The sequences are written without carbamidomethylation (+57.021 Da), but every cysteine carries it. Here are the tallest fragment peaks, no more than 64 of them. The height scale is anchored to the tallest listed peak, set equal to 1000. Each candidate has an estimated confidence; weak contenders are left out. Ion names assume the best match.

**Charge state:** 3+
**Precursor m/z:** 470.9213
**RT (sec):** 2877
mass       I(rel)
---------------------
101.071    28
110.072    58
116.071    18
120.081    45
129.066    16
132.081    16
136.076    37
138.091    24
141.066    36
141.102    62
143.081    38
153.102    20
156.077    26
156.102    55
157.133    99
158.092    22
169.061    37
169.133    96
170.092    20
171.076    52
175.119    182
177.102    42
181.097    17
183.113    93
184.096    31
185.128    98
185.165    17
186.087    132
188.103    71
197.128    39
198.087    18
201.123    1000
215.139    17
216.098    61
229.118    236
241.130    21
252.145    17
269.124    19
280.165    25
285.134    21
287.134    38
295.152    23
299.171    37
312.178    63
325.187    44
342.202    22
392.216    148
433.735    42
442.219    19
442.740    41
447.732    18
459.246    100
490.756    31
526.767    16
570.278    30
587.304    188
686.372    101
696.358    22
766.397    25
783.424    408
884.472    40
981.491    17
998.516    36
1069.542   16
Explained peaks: 175.119 y1 +R | 312.178 y2 +H | 459.246 y3 +F | 587.304 y4 +Q | 686.372 y5 +V | 783.424 y6 +P | 392.216 y6++ | 884.472 y7 +T | 442.740 y7++ | 998.516 y8 +N | 1069.542 y9 +A | 229.118 b2 +DL | 342.202 b3 +L | 158.092 y1-NH3 | 295.152 y2-NH3 | 442.219 y3-NH3 | 570.278 y4-NH3 | 766.397 y6-NH3 | 433.735 y7-H2O++ | 981.491 y8-NH3 | 490.756 y8-H2O++ | 526.767 y9-NH3++ | 201.123 a2 | 157.133 internal-LA-CO | 169.133 internal-PV-CO | 185.128 internal-LA | 186.087 internal-AN | 188.103 internal-NT-CO | 197.128 internal-PV | 198.087 internal-NT-H2O | 216.098 internal-NT | 269.124 internal-ANT-H2O | 285.134 internal-FH | 287.134 internal-ANT | 299.171 internal-LAN | 325.187 internal-PVQ | 101.071 Q immonium | 110.072 H immonium | 120.081 F immonium
Peptide call: DLLANTPVQFHR
P(correct): 99%
Other candidates: none
Formula: C63H99N19O18 | Monoisotopic mass: 1409.7415 Da | Mass error: +0.4 ppm | Bond coverage: 10 of 11 | From protein: DhnA (SEB0018, Q935X8) | Species: Synechococcus elongatus | Residues the ladder does not order: D1-L2

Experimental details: organism=Synechococcus elongatus PCC 7942 = FACHB-805. Conditions of this sample: strain: PCC 7942; material: isolated thylakoid membranes; genotype: wild type; medium: BG11; treatment: growth light (40 µmol photons m-2 s-1); time: 14 days. Proteolytic enzyme: trypsin. Measurements were performed with Q Exactive as the instrument.